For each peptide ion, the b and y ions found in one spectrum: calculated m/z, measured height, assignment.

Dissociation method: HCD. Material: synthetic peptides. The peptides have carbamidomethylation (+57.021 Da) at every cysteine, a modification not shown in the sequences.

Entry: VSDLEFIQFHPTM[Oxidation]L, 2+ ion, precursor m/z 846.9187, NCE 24
(187.108 12) (b2),(279.137 10) (y2),(302.135 65) (b3),(380.185 4) (y3),(415.219 30) (b4),(477.238 52) (y4),(544.261 54) (b5),(575.292 2) (y9(2+)),(614.297 39) (y5),(639.813 2) (y10(2+)),
(691.330 54) (b6),(696.355 5) (y11(2+)),(707.854 1) (b12(2+)),(753.869 4) (y12(2+)),(761.365 54) (y6),(781.371 11) (b13(2+)),(797.385 6) (y13(2+)),(804.414 35) (b7),(889.424 100) (y7),(932.472 15) (b8),
(1002.508 75) (y8),(1079.541 10) (b9),(1149.576 100) (y9),(1216.600 14) (b10),(1278.619 56) (y10),(1391.703 9) (y11),(1414.700 3) (b12),(1506.730 9) (y12),(1593.762 4) (y13)

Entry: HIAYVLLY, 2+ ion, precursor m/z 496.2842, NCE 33
(182.081 64) (y1),(251.150 29) (b2),(295.165 22) (y2),(322.187 11) (b3),(485.251 29) (b4),(584.319 100) (b5),(697.403 76) (b6),(810.487 9) (b7)

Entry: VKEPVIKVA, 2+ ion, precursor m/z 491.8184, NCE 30
(189.123 21) (y2),(228.171 66) (b2),(313.715 5) (y6(2+)),(317.218 30) (y3),(357.213 69) (b3),(397.760 11) (b7(2+)),(430.302 13) (y4),(442.284 40) (y8(2+)),(447.295 30) (b8(2+)),(626.424 100) (y6),
(666.419 37) (b6),(755.466 57) (y7),(794.513 16) (b7)

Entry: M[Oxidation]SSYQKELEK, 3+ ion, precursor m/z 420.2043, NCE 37
(147.113 100) (y1),(235.075 19) (b2),(276.155 46) (y2),(322.107 3) (b3),(323.692 6) (y5(2+)),(387.721 3) (y6(2+)),(389.239 52) (y3),(469.253 13) (y7(2+)),(512.769 5) (y8(2+)),(518.282 56) (y4),
(556.285 3) (y9(2+)),(646.377 41) (y5),(774.436 16) (y6),(870.366 1) (b7),(937.499 4) (y7)

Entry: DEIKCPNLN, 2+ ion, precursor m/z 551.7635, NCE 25
(133.061 66) (y1),(245.077 100) (b2),(246.145 22) (y2),(358.161 18) (b3),(429.195 29) (b7(2+)),(457.241 17) (y4),(485.737 31) (b8(2+)),(617.271 24) (y5),(646.286 21) (b5),(743.339 6) (b6),
(745.366 62) (y6),(857.382 62) (b7),(858.450 48) (y7),(970.466 35) (b8)

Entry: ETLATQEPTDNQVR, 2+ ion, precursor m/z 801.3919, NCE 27
(175.119 4) (y1),(231.098 6) (b2),(274.187 3) (y2),(344.182 11) (b3),(402.246 2) (y3),(415.219 10) (b4),(516.289 12) (y4),(543.762 1) (y9(2+)),(594.286 4) (y10(2+)),(629.805 2) (y11(2+)),
(631.316 2) (y5),(644.325 3) (b6),(686.347 3) (y12(2+)),(732.363 2) (y6),(773.368 8) (b7),(829.416 100) (y7),(958.459 38) (y8),(1086.517 26) (y9),(1187.565 36) (y10),(1258.602 16) (y11),
(1371.686 2) (y12)

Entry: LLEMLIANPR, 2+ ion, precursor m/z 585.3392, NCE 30
(227.175 70) (b2),(272.172 21) (y2),(356.218 46) (b3),(386.215 22) (y3),(457.252 78) (y4),(487.258 24) (b4),(570.336 93) (y5),(600.343 15) (b5),(683.420 64) (y6),(814.460 65) (y7),
(943.503 100) (y8),(1056.587 6) (y9)

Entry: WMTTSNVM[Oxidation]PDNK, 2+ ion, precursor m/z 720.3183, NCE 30
(147.113 5) (y1),(261.156 29) (y2),(318.127 34) (b2),(376.183 4) (y3),(419.175 14) (b3),(473.235 100) (y4),(561.758 1) (y10(2+)),(620.271 28) (y5),(627.279 2) (y11(2+)),(719.339 11) (y6),
(820.366 4) (b7),(833.382 15) (y7),(920.414 31) (y8),(967.401 2) (b8),(1021.462 30) (y9),(1122.510 79) (y10),(1253.550 16) (y11)

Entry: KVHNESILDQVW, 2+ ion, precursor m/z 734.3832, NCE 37
(205.097 100) (y1),(304.166 25) (y2),(348.177 10) (b6(2+)),(365.230 22) (b3),(404.719 25) (b7(2+)),(461.261 18) (b8(2+)),(518.775 18) (b9(2+)),(608.315 13) (b5),(695.347 30) (b6),(808.431 72) (b7),
(921.515 35) (b8),(1036.542 45) (b9),(1164.601 29) (b10)

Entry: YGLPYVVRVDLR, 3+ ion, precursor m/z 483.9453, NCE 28
(175.119 2) (y1),(221.092 18) (b2),(288.203 42) (y2),(334.176 3) (b3),(428.772 2) (y7(2+)),(510.303 6) (y8(2+)),(558.830 100) (y9(2+)),(615.372 12) (y10(2+)),(643.883 44) (y11(2+))

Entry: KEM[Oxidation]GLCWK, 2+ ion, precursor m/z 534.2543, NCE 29
(147.113 100) (y1),(258.145 10) (b2),(333.192 40) (y2),(493.223 34) (y3),(575.286 20) (b5),(606.307 3) (y4),(663.328 37) (y5),(735.316 36) (b6),(810.364 51) (y6),(939.406 74) (y7)